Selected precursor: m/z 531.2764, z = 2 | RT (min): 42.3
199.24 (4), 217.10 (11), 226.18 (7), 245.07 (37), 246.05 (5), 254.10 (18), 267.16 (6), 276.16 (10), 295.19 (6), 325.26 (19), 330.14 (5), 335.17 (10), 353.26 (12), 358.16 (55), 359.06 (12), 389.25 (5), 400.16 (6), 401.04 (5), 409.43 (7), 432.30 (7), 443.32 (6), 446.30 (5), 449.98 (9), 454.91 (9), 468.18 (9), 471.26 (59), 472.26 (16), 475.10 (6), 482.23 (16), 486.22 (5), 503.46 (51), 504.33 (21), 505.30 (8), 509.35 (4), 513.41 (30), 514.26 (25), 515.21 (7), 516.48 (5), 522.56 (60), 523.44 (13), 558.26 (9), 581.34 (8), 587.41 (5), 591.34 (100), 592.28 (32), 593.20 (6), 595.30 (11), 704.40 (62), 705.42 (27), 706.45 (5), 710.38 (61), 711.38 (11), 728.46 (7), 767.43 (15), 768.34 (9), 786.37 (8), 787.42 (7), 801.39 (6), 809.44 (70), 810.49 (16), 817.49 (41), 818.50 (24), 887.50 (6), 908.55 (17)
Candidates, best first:
#1 DELLSDLTR (prob. 0.90)
Modified residues: none | Error: -1.7 ppm | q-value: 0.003 | Measured neutral mass: 1060.538 Da | Specificity: one end was not made by the enzyme | Order not fixed by the main ion series: D1-E2
Fragment ions: 276.16 [y2], 389.25 [y3], 504.33 [y4], 591.34 [y5], 704.40 [y6], 817.49 [y7], 409.43 [y7++], 245.07 [b2], 358.16 [b3], 471.26 [b4], 558.26 [b5], 786.37 [b7], 887.50 [b8], 486.22 [y4-H2O], 217.10 [a2], 330.14 [a3], 443.32 [a4], 522.56 [precursor-H2O++], 359.06 [b3 isotope], 472.26 [b4 isotope], 505.30 [y4 isotope], 592.28 [y5 isotope], 705.42 [y6 isotope], 818.50 [y7 isotope]

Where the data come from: Conditions of this sample: run type: standard; material: synthetic tryptic peptide pool. Data were collected with CID fragmentation on Orbitrap Fusion ETD. Fragment masses are of low resolution, good to about 0.5 m/z. The peptides are synthetic standards.